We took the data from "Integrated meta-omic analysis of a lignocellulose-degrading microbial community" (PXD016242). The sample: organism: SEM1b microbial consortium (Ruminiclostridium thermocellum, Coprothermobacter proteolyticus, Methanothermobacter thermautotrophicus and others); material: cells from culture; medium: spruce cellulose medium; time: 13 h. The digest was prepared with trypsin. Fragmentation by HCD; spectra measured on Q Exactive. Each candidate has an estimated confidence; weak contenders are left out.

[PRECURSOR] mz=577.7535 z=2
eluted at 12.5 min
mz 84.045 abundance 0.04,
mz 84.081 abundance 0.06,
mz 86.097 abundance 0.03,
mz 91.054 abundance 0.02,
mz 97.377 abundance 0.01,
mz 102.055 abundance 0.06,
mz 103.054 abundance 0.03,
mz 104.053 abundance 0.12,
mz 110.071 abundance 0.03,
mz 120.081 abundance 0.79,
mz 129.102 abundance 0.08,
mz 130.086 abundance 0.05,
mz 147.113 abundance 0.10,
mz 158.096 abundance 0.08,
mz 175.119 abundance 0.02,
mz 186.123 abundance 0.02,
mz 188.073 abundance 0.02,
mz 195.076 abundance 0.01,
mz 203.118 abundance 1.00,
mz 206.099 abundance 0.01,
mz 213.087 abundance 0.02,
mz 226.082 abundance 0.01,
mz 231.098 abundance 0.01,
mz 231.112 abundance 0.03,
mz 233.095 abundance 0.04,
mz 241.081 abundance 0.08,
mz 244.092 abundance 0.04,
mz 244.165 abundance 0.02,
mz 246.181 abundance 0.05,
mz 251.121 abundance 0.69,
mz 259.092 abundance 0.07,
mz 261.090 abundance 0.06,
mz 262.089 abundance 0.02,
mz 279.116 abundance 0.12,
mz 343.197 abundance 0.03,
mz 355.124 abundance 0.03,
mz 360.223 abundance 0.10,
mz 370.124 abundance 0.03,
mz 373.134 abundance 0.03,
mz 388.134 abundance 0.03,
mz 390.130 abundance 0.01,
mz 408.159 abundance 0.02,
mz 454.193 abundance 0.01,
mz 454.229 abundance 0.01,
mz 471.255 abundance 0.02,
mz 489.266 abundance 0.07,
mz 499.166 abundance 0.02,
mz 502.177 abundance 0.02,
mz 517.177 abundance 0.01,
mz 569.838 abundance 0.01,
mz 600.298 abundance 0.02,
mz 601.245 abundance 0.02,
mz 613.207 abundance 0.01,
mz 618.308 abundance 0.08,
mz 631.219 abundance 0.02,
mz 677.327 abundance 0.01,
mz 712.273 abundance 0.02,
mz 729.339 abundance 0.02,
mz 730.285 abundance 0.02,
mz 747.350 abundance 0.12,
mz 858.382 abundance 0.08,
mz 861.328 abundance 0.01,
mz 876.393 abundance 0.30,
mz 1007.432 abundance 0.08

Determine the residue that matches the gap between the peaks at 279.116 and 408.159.
Observed 129.043, residue mass 129.043, matched to glutamate (E).

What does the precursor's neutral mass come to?
It is 1153.492 Da, since (m/z − 1.00728) × 2 gives that value.

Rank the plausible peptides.
* FMEEEENVK (prob. 99%)

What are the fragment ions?
84.045: imm E-H2O; 84.081: imm K-NH3; 102.055: imm E; 104.053: imm M; 120.081: imm F; 129.102: y1-H2O; 130.086: y1-NH3; 147.113: y1; 226.082: int EN-H2O; 231.098: int EE-CO; 233.095: int ME-CO; 241.081: int EE-H2O; 244.092: int EN; 246.181: y2; 251.121: a2; 259.092: int EE; 261.090: int ME; 279.116: b2; 343.197: y3-NH3; 355.124: int EEN-H2O; 360.223: y3; 370.124: int EEE-H2O; 373.134: int EEN; 388.134: int EEE; 390.130: int MEE; 408.159: b3; 471.255: y4-H2O; 489.266: y4; 502.177: int EEEN; 517.177: int EEEE; 600.298: y5-H2O; 618.308: y5; 729.339: y6-H2O; 747.350: y6; 858.382: y7-H2O; 876.393: y7; 1007.432: y8

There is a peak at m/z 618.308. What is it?
The peak at m/z 618.308 is assigned to y5, which represents the last 5 residues (EENVK), charge 1+.

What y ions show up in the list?
y1, y2, y3, y4, y5, y6, y7 and y8.

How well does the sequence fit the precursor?
Calculation gives m/z 577.7553, hence an error of -3.2 ppm.

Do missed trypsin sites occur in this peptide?
Count: 0.